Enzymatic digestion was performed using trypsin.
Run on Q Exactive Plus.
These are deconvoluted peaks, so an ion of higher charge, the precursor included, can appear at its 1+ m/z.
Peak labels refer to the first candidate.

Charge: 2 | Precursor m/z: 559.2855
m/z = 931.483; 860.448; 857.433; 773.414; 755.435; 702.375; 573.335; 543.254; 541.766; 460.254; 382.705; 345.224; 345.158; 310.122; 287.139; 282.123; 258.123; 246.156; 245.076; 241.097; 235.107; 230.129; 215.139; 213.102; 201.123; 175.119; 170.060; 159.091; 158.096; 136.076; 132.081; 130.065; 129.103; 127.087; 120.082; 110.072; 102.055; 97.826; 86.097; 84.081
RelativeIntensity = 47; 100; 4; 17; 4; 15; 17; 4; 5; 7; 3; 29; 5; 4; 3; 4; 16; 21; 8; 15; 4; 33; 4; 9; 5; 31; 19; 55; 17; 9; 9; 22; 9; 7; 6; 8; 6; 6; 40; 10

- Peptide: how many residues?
  The peptide has 10 residues.

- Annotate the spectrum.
  175.119 [y(1) +R], 345.224 [y(3) +GI], 460.254 [y(4) +D], 573.335 [y(5) +L], 702.375 [y(6) +E], 773.414 [y(7) +A], 860.448 [y(8) +S], 931.483 [y(9) +A], 258.123 [b(2) +WA], 345.158 [b(3) +S], 230.129 [a(2)], 86.097 [L/I immonium], 102.055 [E immonium], 159.091 [W immonium]

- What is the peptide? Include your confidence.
  - WASAELDGIR	0.99